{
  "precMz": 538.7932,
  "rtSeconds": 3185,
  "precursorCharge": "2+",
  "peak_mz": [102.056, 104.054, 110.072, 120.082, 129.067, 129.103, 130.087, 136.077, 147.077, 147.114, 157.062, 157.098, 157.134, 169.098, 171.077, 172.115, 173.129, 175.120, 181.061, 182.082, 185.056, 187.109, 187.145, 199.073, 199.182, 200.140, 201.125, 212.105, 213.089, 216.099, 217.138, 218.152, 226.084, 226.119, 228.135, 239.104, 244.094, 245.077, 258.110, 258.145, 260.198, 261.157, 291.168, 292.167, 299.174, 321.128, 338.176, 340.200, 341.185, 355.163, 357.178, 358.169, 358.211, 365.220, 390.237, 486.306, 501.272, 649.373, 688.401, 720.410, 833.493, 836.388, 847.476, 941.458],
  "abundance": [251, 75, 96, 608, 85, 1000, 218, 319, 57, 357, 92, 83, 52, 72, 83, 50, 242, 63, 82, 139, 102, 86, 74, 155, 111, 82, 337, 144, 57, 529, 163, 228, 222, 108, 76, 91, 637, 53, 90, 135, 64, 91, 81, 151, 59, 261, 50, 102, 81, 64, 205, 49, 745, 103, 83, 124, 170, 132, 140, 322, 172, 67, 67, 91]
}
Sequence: NELAYKPNK [near certain]
Molecular formula: C48H77N13O15; Mass error: +5.2 ppm; Intensity explained: 50%; Bonds covered: 7 of 8; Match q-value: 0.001; Source protein: Cytochrome c oxidase subunit (COX13, Q5ALV9); Protein's organism: Candida albicans; Measured neutral mass: 1075.572 Da
Labelled peaks:
102.06 → immonium E
129.10 → y1-18
130.09 → y1-17
136.08 → immonium Y
147.11 → y1
216.10 → a2
226.08 → b2-18
244.09 → b2
261.16 → y2
340.20 → y3-18
341.19 → y3-17
357.18 → b3
358.21 → y3
486.31 → y4
649.37 → y5
720.41 → y6
833.49 → y7

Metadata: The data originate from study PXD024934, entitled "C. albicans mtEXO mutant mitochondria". Organism of origin: Candida albicans. Experimental condition: material: isolated mitochondria; extract: FASP trypsin digest. The enzyme used for digestion was trypsin. The instrument was LTQ Orbitrap Elite, and the fragmentation method was HCD.